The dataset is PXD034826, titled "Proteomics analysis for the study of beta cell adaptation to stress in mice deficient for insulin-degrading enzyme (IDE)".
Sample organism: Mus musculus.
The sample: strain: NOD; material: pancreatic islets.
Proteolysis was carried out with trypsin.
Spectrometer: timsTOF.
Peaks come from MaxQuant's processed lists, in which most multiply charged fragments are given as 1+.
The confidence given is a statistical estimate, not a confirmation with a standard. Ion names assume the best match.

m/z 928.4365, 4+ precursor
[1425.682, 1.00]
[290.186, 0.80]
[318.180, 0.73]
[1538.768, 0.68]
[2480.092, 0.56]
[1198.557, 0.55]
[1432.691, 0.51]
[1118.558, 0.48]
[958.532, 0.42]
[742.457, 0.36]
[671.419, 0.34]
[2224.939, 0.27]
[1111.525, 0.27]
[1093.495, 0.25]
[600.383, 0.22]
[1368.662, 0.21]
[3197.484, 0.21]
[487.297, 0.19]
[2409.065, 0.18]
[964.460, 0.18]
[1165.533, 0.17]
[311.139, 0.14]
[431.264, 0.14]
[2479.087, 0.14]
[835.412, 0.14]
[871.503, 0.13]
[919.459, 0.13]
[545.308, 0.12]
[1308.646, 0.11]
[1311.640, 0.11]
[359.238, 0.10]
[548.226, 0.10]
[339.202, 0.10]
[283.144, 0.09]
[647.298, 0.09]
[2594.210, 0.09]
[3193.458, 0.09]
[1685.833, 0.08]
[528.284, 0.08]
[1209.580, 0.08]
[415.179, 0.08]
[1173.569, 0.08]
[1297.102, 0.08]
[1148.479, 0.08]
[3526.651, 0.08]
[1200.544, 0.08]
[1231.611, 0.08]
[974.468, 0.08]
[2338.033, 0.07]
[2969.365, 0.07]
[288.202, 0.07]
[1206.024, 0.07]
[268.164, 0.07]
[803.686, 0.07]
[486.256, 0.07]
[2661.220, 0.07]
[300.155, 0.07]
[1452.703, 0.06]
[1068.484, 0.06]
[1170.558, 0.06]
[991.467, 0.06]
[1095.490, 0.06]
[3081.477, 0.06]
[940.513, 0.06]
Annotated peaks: y2 +IR at 288.202, y3 +A at 359.238, y4 +Q at 487.297, y5 +L at 600.383, y6 +A at 671.419, y7 +A at 742.457, y8 +E at 871.503, y9 +S at 958.532, y10 +C[Carbamidomethyl] at 1118.558, y28 at 2969.365, y30 +DL at 3197.484, y33 +DDV at 3526.651, b3 +LAD at 300.155, b4 +D at 415.179, b21 at 2224.939, b22 +L at 2338.033, b23 +A at 2409.065, b23+++ at 803.686, b24 +A at 2480.092, b25++ +L at 1297.102, y9-H2O at 940.513
Top candidate: LADDVDLEQVANETHGHVGADLAALC[Carbamidomethyl]SEAALQAIR with a calcium ion in place of two protons (+37.947 Da); the site is not settled 90%
From protein: Transitional endoplasmic reticulum ATPase (Vcp, Q01853)
Position in protein: 390-424
Species: Mus musculus
Observed mass: 3709.717 Da